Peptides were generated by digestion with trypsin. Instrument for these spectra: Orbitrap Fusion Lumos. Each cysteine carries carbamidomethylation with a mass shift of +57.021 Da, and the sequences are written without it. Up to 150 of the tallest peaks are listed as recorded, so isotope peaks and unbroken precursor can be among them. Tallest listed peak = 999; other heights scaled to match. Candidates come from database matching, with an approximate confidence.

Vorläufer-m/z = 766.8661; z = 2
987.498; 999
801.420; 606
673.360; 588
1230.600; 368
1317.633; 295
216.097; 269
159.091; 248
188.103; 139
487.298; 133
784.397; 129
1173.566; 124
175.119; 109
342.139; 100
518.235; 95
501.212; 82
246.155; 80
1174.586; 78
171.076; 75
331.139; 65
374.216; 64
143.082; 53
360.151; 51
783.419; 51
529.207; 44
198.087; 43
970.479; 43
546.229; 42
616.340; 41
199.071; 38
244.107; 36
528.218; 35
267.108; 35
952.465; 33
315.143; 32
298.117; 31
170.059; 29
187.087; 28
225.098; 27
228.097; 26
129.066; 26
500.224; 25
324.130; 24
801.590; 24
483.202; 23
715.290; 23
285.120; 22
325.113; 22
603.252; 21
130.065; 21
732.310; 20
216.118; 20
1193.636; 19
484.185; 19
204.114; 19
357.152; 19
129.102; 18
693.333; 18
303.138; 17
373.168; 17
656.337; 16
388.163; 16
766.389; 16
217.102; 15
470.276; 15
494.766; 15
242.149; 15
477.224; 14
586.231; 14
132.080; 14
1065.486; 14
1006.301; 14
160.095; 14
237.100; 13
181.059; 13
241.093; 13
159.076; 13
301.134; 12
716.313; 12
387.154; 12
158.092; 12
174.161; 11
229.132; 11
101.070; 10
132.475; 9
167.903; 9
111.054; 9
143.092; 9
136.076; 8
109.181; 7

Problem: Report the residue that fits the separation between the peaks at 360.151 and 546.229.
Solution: The gap amounts to 186.078; the matching residue is tryptophan (W) at residue mass 186.079.

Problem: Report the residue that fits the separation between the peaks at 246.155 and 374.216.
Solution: The gap amounts to 128.061; the matching residue is glutamine (Q) at residue mass 128.059.

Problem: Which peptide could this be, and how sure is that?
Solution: {"NTSGWWQGELQAR": "confident"}

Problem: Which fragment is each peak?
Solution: 175.119 y1, 246.155 y2, 374.216 y3, 487.298 y4, 616.340 y5, 673.360 y6, 801.420 y7, 987.498 y8, 1230.600 y10, 1317.633 y11, 216.097 b2, 360.151 b4, 546.229 b5, 732.310 b6, 158.092 y1-NH3, 229.132 y2-NH3, 470.276 y4-NH3, 656.337 y6-NH3, 784.397 y7-NH3, 970.479 y8-NH3, 198.087 b2-H2O, 199.071 b2-NH3, 285.120 b3-H2O, 342.139 b4-H2O, 528.218 b5-H2O, 529.207 b5-NH3, 188.103 a2, 518.235 a5, 242.149 int LQ, 244.107 int GW, 315.143 int WQ, 331.139 int SGW, 373.168 int WW, 501.212 int WQGE, 101.070 immonium Q, 159.091 immonium W, 160.095 immonium W 13C, 217.102 b2 13C

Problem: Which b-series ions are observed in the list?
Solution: b2, b4, b5 and b6.

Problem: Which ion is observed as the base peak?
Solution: Peak m/z 987.498 -> y8: the last 8 residues (WQGELQAR), charge 1+.